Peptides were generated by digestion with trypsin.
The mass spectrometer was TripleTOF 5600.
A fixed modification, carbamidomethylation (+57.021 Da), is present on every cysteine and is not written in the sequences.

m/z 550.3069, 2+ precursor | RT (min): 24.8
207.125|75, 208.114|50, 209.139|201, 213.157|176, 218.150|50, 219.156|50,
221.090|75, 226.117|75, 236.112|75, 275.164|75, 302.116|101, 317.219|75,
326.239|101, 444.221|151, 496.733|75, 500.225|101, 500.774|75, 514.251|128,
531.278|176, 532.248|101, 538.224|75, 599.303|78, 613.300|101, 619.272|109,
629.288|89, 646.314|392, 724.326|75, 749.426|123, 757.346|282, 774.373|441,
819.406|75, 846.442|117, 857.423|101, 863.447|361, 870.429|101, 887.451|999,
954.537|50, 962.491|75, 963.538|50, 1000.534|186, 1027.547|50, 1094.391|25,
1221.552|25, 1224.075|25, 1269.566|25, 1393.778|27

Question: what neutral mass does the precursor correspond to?
Neutral mass: 1098.599 Da; formula: (m/z − 1.00728) × 2.

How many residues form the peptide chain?
9 residues long.

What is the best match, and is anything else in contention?
VLLQDQQQK (99%)

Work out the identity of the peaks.
b2 213.157, y2 275.164, b3 326.239, y7^2 444.221, y8^2 500.774, y4-17 514.251, y4 531.278, y5-17 629.288, y5 646.314, y6-17 757.346, y6 774.373, y7-17 870.429, y7 887.451, y8 1000.534

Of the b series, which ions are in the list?
b2 and b3.